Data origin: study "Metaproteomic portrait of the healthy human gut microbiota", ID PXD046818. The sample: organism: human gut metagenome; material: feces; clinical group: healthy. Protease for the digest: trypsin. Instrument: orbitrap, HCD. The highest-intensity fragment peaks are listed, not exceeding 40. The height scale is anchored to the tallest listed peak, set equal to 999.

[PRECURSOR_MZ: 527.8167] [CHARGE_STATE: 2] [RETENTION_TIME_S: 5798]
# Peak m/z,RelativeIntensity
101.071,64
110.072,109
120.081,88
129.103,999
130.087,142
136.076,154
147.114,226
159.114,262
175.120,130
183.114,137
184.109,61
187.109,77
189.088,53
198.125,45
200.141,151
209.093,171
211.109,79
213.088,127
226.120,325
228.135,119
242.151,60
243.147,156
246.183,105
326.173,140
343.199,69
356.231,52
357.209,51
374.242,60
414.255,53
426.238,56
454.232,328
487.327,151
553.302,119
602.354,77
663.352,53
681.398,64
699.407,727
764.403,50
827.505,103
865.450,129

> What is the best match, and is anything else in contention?
LNKPDLQVK
Confidence in the match: confident
Could also be: none close

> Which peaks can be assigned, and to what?
147.114 is y1; 246.183 is y2; 374.242 is y3; 487.327 is y4; 602.354 is y5; 699.407 is y6; 827.505 is y7; 414.255 is y7++; 228.135 is b2; 356.231 is b3; 681.398 is b6; 129.103 is y1-H2O; 130.087 is y1-NH3; 211.109 is b2-NH3; 200.141 is a2; 326.173 is PDL internal; 454.232 is PDLQ internal; 553.302 is PDLQV internal; 101.071 is imm. Q

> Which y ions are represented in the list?
y1, y2, y3, y4, y5, y6 and y7.